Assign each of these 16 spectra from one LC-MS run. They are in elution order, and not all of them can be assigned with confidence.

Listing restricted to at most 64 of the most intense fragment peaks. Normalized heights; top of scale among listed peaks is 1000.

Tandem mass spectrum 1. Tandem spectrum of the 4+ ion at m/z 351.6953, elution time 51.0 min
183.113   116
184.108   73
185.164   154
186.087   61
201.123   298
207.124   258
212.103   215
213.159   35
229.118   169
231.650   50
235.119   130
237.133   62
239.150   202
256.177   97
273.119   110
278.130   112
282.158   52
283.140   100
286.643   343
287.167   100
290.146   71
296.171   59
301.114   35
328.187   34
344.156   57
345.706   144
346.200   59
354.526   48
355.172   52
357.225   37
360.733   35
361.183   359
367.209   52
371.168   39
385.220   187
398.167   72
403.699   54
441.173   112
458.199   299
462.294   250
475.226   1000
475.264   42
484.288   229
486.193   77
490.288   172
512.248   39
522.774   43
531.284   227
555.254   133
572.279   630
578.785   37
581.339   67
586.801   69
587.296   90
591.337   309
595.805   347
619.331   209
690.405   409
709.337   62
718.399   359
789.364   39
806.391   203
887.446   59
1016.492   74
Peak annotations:
ion	m/z
int(PN-CO)	184.108
a2	185.164
int(NA)	186.087
int(VE-CO)	201.123
int(PH-CO)	207.124
int(PN)	212.103
b2	213.159
int(VE)	229.118
int(PH)	235.119
int(VR)	256.177
y2-NH3	273.119
y5-NH3++	278.130
int(PNA)	283.140
y5++	286.643
y2	290.146
int(NAD)	301.114
int(VEV)	328.187
y3-NH3	344.156
y9+++	354.526
y6++	355.172
y3	361.183
int(EVR-H2O)	367.209
int(EVR)	385.220
int(PNAD)	398.167
y7++	403.699
y4-NH3	458.199
y4	475.226
int(VEVR)	484.288
int(VRPH)	490.288
y9-NH3++	522.774
y9++	531.284
y5-NH3	555.254
y5	572.279
y10-H2O++	586.801
y10-NH3++	587.296
y10++	595.805
y6	709.337
y7-NH3	789.364
y7	806.391
Likeliest peptide: IVEVRPHPNADR selected as M+1
Confidence: 0.99
Modifications: none; Share of listed intensity explained: 69%

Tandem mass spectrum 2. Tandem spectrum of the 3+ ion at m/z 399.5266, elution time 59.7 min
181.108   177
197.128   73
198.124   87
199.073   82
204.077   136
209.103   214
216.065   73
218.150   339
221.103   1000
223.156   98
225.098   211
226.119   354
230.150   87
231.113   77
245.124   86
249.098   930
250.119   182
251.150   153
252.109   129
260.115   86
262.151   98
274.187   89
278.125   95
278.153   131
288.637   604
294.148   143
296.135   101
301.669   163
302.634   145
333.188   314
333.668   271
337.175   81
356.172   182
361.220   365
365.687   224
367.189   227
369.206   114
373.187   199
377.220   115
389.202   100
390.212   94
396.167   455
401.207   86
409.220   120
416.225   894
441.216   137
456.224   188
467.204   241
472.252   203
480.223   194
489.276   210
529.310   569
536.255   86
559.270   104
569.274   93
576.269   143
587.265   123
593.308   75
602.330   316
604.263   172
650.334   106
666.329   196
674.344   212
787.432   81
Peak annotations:
ion	m/z
a2	221.103
b4-H2O++	225.098
y2-NH3	245.124
b2	249.098
y2	262.151
b5++	302.634
y3	333.188
int(HFA)	356.172
y6++	365.687
y7-CH4SO++	369.206
b3	396.167
y7++	401.207
y4-CH4SO	416.225
b4	467.204
y4	480.223
y5-CH4SO	529.310
a5	576.269
y5	593.308
b5	604.263
Likeliest peptide: (-18.01)-EHFAHLM(+15.99)ASR
Confidence: 0.55

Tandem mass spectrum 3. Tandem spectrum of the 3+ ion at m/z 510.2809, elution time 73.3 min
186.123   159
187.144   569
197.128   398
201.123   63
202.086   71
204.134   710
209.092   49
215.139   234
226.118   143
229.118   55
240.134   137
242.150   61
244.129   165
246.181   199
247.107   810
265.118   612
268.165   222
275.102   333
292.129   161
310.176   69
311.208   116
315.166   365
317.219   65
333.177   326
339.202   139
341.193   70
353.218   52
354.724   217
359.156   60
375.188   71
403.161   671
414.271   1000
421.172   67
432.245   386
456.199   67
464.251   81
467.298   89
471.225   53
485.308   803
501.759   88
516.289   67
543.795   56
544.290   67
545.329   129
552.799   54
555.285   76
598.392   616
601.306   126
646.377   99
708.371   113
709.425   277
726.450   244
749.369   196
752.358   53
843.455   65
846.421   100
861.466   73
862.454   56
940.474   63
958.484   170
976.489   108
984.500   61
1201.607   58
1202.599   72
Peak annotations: none
Likeliest peptide: not identified

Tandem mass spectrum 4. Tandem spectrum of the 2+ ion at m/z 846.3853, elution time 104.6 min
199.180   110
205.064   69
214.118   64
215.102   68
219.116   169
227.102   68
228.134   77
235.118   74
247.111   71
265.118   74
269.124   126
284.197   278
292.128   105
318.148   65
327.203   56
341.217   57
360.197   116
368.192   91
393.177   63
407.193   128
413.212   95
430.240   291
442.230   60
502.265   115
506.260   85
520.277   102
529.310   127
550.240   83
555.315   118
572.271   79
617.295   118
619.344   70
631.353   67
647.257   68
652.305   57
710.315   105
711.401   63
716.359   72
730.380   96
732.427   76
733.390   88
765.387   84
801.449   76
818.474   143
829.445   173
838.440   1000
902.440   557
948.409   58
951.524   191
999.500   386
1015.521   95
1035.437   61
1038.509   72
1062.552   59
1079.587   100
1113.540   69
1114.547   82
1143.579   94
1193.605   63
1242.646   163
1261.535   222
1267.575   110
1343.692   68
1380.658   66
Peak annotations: none
Likeliest peptide: no peptide assigned

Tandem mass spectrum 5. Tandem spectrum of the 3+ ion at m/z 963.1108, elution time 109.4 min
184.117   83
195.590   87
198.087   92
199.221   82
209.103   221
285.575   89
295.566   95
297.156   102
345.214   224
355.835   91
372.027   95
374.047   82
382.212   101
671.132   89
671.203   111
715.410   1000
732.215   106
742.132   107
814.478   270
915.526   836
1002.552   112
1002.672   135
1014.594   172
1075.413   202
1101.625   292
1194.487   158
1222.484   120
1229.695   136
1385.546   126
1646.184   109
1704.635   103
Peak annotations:
ion	m/z
b2	209.103
y7	715.410
y8	814.478
y9	915.526
y10	1014.594
b10	1075.413
y11	1101.625
a11	1194.487
b11	1222.484
y12	1229.695
b12	1385.546
Likeliest peptide: AHVSYM(+15.99)TD(-18.01)GDFYGSEQSVTVPAATTVR
Confidence: 0.10
Lower-ranked matches: AHVSYM(+15.99)TDGD(-18.01)FYGSEQSVTVPAATTVR (0.10); AHVSYM(+15.99)T(-18.01)DGDFYGSEQSVTVPAATTVR (0.10); AHVS(-18.01)YM(+15.99)TDGDFYGSEQSVTVPAATTVR (0.05)

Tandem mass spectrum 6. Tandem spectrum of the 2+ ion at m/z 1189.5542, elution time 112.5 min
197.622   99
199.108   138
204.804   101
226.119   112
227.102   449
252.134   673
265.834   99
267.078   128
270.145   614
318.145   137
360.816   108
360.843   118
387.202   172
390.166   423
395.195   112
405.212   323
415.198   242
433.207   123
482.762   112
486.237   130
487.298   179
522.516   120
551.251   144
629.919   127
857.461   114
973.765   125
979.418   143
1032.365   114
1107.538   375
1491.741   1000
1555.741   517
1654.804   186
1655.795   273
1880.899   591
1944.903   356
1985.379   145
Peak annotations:
ion	m/z
b3-H2O	252.134
b3	270.145
int(YPE)	390.166
a4	405.212
b4-H2O	415.198
b4	433.207
y4	487.298
y10-CH4SO	1107.538
y14-CH4SO	1491.741
y14	1555.741
y15-CH4SO	1654.804
y15-CH4SO isotope	1655.795
y17-CH4SO	1880.899
y17	1944.903
Likeliest peptide: PATYPEYPSSLSYSAM(+15.99)EAQIR selected as M+1
Confidence: 0.60

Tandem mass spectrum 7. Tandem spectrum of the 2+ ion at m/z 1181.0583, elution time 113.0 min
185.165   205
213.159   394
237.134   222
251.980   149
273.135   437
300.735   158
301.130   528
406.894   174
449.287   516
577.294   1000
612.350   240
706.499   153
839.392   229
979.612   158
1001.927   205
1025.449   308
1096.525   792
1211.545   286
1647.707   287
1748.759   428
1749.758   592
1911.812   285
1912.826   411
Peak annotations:
ion	m/z
a2	185.165
b2	213.159
int(VH)	237.134
int(HY-CO)	273.135
int(HY)	301.130
b4	449.287
y5	577.294
b5	612.350
y7	839.392
y10	1096.525
y11	1211.545
y15	1647.707
y16	1748.759
y16 isotope	1749.758
y17	1911.812
y17 isotope	1912.826
Likeliest peptide: VLVHYTGTYDDGTVFDSSVER selected as M+1
Confidence: 0.90
Modifications: none; Share of listed intensity explained: 84%

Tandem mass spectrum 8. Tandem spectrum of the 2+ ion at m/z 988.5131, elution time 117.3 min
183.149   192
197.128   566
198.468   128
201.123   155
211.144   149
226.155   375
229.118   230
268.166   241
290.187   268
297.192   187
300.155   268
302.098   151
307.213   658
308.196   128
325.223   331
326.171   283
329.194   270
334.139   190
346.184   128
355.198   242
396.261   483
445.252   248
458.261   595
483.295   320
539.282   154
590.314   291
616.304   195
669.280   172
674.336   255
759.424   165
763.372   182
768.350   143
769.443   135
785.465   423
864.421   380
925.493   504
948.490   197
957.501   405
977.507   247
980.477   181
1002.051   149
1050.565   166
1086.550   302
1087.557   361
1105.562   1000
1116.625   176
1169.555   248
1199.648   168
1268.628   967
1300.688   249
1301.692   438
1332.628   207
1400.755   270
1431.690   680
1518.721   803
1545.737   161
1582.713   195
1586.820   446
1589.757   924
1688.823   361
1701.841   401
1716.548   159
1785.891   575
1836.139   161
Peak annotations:
ion	m/z
y3	346.184
y4	445.252
y7	785.465
y9	957.501
y10	1086.550
y10 isotope	1087.557
y11	1199.648
y12	1300.688
y12 isotope	1301.692
Likeliest peptide: KFNGEVTIEGDNLIVNGR selected as M+1
Confidence: 0.45
Lower-ranked matches: KFN(+0.98)GEVTIEGDNLIVNGR (0.45)

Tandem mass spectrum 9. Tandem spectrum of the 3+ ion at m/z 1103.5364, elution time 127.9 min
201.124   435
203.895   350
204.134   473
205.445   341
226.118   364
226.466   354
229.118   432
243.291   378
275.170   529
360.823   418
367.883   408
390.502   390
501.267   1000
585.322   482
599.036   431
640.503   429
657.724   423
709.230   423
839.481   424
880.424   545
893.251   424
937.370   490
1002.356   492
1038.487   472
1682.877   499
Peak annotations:
ion	m/z
a2	201.124
y2	204.134
b2	229.118
y3	275.170
y5	501.267
b5	585.322
y8	880.424
Likeliest peptide: EVKDLIGQNAELTQWTDQDLEHQNPEAGK selected as M+2
Confidence: 0.60

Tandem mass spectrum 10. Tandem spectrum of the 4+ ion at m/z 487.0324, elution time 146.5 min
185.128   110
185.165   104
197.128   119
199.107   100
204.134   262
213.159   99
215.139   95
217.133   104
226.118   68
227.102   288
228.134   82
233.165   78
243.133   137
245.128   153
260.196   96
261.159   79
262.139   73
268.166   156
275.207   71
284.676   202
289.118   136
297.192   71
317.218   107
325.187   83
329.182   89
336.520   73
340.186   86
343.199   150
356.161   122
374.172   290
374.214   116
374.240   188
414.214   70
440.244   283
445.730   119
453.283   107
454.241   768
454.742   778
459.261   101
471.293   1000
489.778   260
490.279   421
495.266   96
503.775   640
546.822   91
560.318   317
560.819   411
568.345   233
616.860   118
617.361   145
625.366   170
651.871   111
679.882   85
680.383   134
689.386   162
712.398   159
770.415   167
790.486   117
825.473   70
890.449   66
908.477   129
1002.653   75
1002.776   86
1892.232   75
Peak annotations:
ion	m/z
int(AL)	185.128
int(VL-CO)	185.165
y2	204.134
int(VL)	213.159
int(GLG)	228.134
int(PGL)	268.166
y6++	284.676
y3	317.218
int(PGLG)	325.187
y4	374.240
b8-NH3++	445.730
b8++	454.241
b8++ isotope	454.742
y5	471.293
b9-NH3++	495.266
b9++	503.775
b10++	560.318
b10++ isotope	560.819
y6	568.345
b11++	616.860
b11++ isotope	617.361
y7	625.366
b13-H2O++	679.882
b13-H2O++ isotope	680.383
y8	712.398
b7	770.415
b8-NH3	890.449
Likeliest peptide: KRGEALDHVLLSGPPGLGK selected as M+1
Confidence: 0.99
Modifications: none; Share of listed intensity explained: 59%

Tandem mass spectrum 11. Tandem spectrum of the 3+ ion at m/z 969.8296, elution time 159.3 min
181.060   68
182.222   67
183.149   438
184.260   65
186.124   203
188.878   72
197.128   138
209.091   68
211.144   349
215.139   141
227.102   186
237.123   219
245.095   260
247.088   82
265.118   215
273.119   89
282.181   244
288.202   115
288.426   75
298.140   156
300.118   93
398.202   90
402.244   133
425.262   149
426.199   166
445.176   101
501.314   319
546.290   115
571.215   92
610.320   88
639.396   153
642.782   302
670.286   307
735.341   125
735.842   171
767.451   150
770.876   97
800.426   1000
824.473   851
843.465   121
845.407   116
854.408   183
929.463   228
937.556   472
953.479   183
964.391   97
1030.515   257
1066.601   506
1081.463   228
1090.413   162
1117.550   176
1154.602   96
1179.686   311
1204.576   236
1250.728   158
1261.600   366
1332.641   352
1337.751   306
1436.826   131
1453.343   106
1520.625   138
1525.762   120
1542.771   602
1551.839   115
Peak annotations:
ion	m/z
b2	186.124
y2	288.202
int(PEA)	298.140
y3	425.262
int(PEAM(+15.99))	445.176
y5	639.396
b13++	735.341
b13++ isotope	735.842
y6	767.451
y7	824.473
y8	937.556
y9	1066.601
y10	1179.686
y11	1250.728
y12	1337.751
y13	1436.826
y14	1551.839
Likeliest peptide: GKPEAM(+15.99)PEHFTIDVSALELGQTLHIR selected as M+2
Confidence: 0.90
Modifications: oxidation on M6; Share of listed intensity explained: 31%

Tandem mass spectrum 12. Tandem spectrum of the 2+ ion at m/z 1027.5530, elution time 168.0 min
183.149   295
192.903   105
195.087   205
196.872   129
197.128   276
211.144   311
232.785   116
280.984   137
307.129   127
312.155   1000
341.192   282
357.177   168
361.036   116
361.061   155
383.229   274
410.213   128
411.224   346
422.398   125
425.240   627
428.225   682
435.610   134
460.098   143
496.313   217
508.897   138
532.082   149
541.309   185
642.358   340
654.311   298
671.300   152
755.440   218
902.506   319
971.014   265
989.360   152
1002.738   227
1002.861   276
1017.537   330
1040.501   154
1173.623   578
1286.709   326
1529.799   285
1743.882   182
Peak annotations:
ion	m/z
a2	183.149
int(GH)	195.087
int(PV)	197.128
b2	211.144
int(PVD)	312.155
y3	341.192
int(NEL)	357.177
y4-H2O	410.213
int(PVDV)	411.224
b4	425.240
y4	428.225
y5	541.309
y6	642.358
int(PVDVNE)	654.311
y7	755.440
y8	902.506
y9	1017.537
y11	1173.623
y12	1286.709
y14	1529.799
y16	1743.882
Likeliest peptide: IPVDVNELGVDFLTISGHK selected as M+1
Confidence: 0.99
Modifications: none; Share of listed intensity explained: 69%

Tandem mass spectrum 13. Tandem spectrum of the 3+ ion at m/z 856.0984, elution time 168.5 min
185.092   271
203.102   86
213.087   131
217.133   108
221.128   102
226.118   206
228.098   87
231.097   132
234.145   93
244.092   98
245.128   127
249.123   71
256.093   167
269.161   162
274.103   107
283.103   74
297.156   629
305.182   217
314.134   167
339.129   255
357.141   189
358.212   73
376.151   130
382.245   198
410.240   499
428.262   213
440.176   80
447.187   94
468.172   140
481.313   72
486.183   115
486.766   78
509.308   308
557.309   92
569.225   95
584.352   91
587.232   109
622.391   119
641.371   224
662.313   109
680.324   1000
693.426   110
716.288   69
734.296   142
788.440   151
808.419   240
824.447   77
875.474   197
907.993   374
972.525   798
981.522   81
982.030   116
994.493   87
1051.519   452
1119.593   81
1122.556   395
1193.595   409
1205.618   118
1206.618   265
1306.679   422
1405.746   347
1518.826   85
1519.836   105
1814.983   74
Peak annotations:
ion	m/z
int(TT-H2O)	185.092
int(TT)	203.102
int(TE-H2O)	213.087
int(FP-CO)	217.133
int(TF-CO)	221.128
int(PAG)	226.118
int(TE)	231.097
y2	234.145
int(FP)	245.128
int(TF)	249.123
b3-H2O	256.093
b3	274.103
int(PAGA)	297.156
y3	305.182
b4-H2O	357.141
int(PYD)	376.151
int(PAGAI)	410.240
int(PYDA)	447.187
b5-H2O	486.183
int(PAGAIV)	509.308
b6-H2O	587.232
y6-H2O	662.313
y6	680.324
b7-H2O	734.296
y7	808.419
y18++	907.993
y19-H2O++	972.525
y19++	981.522
y19++ isotope	982.030
y8	994.493
y9	1051.519
y10	1122.556
y11	1193.595
y12	1306.679
y13	1405.746
y14	1518.826
y14 isotope	1519.836
y18	1814.983
Likeliest peptide: N(+0.98)GTTETFPAGAIVLAAGWKPYDASK
Confidence: 0.95
Modifications: deamidation on N1; Share of listed intensity explained: 73%

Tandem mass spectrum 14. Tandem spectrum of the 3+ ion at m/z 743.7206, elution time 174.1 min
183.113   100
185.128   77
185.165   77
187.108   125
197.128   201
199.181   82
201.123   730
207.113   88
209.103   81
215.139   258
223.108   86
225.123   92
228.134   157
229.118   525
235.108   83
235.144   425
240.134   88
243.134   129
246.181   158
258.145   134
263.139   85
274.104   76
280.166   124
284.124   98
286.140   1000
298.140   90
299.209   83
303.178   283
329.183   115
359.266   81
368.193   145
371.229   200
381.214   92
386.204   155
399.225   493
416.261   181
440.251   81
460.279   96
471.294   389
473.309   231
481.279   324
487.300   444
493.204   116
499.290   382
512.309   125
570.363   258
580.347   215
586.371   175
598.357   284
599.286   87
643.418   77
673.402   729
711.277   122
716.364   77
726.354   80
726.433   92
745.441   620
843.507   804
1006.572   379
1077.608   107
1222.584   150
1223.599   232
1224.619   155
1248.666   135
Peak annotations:
ion	m/z
int(AL)	185.128
int(SV)	187.108
a2	201.123
int(AY-CO)	207.113
b2	229.118
int(AY)	235.108
int(YV-CO)	235.144
a3	258.145
int(YV)	263.139
b3	286.140
y3	303.178
int(ASVA)	329.183
a4	371.229
b4-H2O	381.214
b4	399.225
y4	416.261
y5	487.300
b5	512.309
y6	586.371
y7	673.402
y8-H2O	726.433
y9	843.507
y10	1006.572
y11	1077.608
b12	1222.584
y13	1248.666
Likeliest peptide: DLGLISMSYGNAYVASVALGAR selected as M+1
Confidence: 0.99
Modifications: none; Share of listed intensity explained: 56%

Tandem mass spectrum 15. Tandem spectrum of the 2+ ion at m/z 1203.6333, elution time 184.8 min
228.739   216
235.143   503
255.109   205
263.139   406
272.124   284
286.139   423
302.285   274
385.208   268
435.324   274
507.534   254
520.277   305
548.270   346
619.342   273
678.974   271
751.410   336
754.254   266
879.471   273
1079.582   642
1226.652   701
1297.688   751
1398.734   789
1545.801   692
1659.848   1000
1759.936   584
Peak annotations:
ion	m/z
a2	235.143
b2	263.139
int(VDG)	272.124
int(DGL)	286.139
int(VDGL)	385.208
y7	751.410
y8	879.471
y10	1079.582
y11	1226.652
y12	1297.688
y13	1398.734
y14	1545.801
y15	1659.848
Likeliest peptide: YVVDGLVNFTAFTVQTTGAVFR selected as M+1
Confidence: 0.90
Modifications: none; Share of listed intensity explained: 68%

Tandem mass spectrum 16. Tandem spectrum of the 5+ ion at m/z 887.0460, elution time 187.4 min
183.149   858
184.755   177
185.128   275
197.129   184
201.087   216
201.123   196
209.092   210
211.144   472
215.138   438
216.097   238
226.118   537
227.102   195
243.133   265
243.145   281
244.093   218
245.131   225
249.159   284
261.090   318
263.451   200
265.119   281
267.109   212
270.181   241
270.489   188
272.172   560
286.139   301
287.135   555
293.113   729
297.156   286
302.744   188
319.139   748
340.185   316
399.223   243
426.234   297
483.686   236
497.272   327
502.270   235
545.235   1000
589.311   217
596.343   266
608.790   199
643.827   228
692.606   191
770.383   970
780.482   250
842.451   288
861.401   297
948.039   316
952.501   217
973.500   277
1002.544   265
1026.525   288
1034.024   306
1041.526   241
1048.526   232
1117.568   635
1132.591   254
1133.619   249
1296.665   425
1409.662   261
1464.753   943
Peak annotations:
ion	m/z
b3	270.181
int(GVE)	286.139
int(SQA)	287.135
int(APQ)	297.156
y2	319.139
b4	399.223
int(PISQ)	426.234
int(PISQA)	497.272
y4	545.235
int(PKPEH)	589.311
int(PISQAV)	596.343
y6	770.383
b10	1026.525
y19++	1117.568
Likeliest peptide: LGVEMPISQAVYEMLYENKPAPQAILELMERDPKPEHY selected as M+2
Confidence: 0.60

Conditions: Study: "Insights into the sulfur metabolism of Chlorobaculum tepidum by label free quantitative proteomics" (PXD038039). The sample derives from Chlorobaculum tepidum TLS. Experimental condition: material: whole cell lysate; time: 20 hours post incubation. Enzymatic digestion was performed using trypsin. Fragmentation = HCD.